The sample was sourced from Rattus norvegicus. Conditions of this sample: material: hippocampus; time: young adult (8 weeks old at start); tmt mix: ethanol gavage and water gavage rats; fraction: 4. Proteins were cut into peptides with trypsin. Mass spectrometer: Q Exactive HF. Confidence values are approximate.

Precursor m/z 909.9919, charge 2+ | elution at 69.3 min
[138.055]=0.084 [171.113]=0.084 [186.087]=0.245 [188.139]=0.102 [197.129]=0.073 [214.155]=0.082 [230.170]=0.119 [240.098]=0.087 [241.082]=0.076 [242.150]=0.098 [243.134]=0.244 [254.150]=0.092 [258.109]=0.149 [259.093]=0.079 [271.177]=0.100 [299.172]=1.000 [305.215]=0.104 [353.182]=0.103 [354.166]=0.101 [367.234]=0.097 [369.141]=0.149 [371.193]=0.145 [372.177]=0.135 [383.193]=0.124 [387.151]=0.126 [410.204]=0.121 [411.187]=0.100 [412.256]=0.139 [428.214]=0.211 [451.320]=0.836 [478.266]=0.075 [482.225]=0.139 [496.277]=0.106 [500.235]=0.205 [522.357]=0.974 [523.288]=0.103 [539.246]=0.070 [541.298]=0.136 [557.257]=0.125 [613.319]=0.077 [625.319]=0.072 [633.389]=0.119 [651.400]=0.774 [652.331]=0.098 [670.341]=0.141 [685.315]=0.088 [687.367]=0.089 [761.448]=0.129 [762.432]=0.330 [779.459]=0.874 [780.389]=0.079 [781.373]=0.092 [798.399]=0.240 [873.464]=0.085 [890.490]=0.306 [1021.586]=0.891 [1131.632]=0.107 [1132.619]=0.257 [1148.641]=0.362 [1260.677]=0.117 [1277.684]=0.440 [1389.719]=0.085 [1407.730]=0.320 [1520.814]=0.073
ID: IGQLEEQLEQEAK(+304.21)
Estimated confidence: 0.99
Formula: C72[13C]7H132N18[15N]2O28 | Theoretical neutral mass: 1817.9695 Da | Explained intensity: 80% | Backbone bonds with an ion: 10 of 12 | Order taken from the database: I1-G2, L8-E9
What each peak is: 171.113 b2, 186.087 int(GQ), 214.155 int(QL-CO), 240.098 int(EQ-H2O), 241.082 int(EE-H2O), 242.150 int(QL), 243.134 int(LE), 258.109 int(EQ), 259.093 int(EE), 271.177 a3, 299.172 b3, 305.215 whole tag, 353.182 int(QLE-H2O), 354.166 int(LEE-H2O), 369.141 int(EEQ-H2O), 371.193 int(QLE), 372.177 int(LEE), 387.151 int(EEQ), 412.256 b4, 428.214 int(GQLE), 451.320 y1, 500.235 int(QLEE), 522.357 y2, 523.288 b5-H2O, 541.298 b5, 633.389 y3-H2O, 651.400 y3, 652.331 b6-H2O, 670.341 b6, 761.448 y4-H2O, 762.432 y4-NH3, 779.459 y4, 780.389 b7-H2O, 781.373 b7-NH3, 798.399 b7, 890.490 y5-H2O, 1021.586 y6, 1131.632 y7-H2O, 1132.619 y7-NH3, 1260.677 y8-H2O, 1389.719 y9-H2O, 1407.730 y9, 1520.814 y10